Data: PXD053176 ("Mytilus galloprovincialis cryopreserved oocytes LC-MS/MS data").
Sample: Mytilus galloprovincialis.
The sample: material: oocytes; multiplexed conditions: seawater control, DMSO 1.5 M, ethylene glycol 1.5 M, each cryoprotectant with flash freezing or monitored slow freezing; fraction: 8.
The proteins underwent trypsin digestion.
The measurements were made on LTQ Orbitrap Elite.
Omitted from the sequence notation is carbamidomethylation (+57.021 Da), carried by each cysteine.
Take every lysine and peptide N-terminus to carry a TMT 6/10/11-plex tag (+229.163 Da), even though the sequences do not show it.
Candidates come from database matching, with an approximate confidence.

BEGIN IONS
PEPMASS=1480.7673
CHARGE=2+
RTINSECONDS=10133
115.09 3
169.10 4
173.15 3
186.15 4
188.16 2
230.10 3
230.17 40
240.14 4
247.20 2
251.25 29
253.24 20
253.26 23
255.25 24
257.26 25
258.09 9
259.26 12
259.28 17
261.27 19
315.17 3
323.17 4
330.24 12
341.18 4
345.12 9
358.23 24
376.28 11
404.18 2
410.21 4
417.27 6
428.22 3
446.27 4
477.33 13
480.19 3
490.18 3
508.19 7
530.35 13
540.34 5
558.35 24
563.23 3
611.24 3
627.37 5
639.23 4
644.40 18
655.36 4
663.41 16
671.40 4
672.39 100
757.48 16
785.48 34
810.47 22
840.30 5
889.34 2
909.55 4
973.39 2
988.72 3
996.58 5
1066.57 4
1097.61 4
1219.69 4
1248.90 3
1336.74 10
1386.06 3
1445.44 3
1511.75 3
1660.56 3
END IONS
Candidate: QSINIPCSYMSNPAATSVFWTK
Chance of being right: 99%
Monoisotopic mass: 2959.4978 Da
Precursor error: +7.5 ppm
Bonds covered: 11 of 21
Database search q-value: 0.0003
Protein: Hemicentin (MGAL_10B047027, A0A8B6FU41)
What each peak is: 169.10 -> int PA | 230.10 -> int PC-CO | 230.17 -> whole tag | 240.14 -> int PAA | 258.09 -> int PC | 315.17 -> int SIN | 330.24 -> a1 | 341.18 -> int PAAT | 345.12 -> int PCS | 358.23 -> b1 | 376.28 -> y1 | 417.27 -> a2 | 428.22 -> int PAATS | 477.33 -> y2 | 508.19 -> int PCSY | 530.35 -> a3 | 540.34 -> b3-H2O | 558.35 -> b3 | 639.23 -> int PCSYM | 644.40 -> a4 | 655.36 -> b4-NH3 | 663.41 -> y3 | 672.39 -> b4 | 757.48 -> a5 | 785.48 -> b5 | 810.47 -> y4 | 909.55 -> y5 | 996.58 -> y6 | 1336.74 -> y10